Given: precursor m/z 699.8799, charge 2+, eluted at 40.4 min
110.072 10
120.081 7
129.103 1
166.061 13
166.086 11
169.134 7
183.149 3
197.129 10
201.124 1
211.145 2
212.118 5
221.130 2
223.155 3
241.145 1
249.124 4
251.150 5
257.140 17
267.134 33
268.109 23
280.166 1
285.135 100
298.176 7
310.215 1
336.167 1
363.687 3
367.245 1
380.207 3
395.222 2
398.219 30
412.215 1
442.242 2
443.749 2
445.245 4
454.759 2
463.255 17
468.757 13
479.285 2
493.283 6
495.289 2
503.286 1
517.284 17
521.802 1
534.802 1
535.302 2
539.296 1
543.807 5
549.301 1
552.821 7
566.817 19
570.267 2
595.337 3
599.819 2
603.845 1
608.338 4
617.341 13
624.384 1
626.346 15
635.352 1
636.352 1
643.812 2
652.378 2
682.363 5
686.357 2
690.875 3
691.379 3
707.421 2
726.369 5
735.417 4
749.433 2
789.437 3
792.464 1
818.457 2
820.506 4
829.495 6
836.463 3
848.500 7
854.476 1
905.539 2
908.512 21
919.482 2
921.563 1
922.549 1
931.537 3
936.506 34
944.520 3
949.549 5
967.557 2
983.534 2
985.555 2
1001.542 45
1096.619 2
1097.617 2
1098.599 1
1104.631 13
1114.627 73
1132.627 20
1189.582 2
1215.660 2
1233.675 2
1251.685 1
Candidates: {"FHLGDRPIPVTF": "firm, 99%"}
Formula: C67H99N17O16
Mass error: -0.2 ppm
Explained intensity: 80%
Stretches of unproven order: none
Ions assigned:
166.09  y_1 +F
267.13  y_2 +T
463.26  y_4 +PV
829.50  y_7 +RPI
944.52  y_8 +D
1001.54  y_9 +G
1114.63  y_10 +L
1251.69  y_11 +H
626.35  y_11 2+
285.14  b_2 +FH
398.22  b_3 +L
570.27  b_5 +GD
726.37  b_6 +R
363.69  b_6 2+
412.22  b_7 2+ +P
936.51  b_8 +I
468.76  b_8 2+
517.28  b_9 2+ +P
1132.63  b_10 +V
566.82  b_10 2+
1233.68  b_11 +T
617.34  b_11 2+
249.12  y_2-H2O
445.25  y_4-H2O
983.53  y_9-H2O
1096.62  y_10-H2O
549.30  y_10-NH3 2+
380.21  b_3-H2O
919.48  b_8-NH3
1215.66  b_11-H2O
608.34  b_11-H2O 2+
257.14  a_2
908.51  a_8
1104.63  a_10
690.88  precursor-H2O 2+
169.13  int(PV-CO)
183.15  int(PI-CO)
197.13  int(PV)
201.12  int(VT)
211.15  int(PI)
223.16  int(HL-CO)
251.15  int(HL)
280.17  int(PVT-H2O)
298.18  int(PVT)
310.22  int(IPV)
367.25  int(RPI)
442.24  int(LGDR)
110.07  immonium H
120.08  immonium F
691.38  precursor-H2O 2+ iso1
1097.62  y_10-H2O iso1

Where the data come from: Material from Homo sapiens was analysed. The experiment used HCD for fragmentation.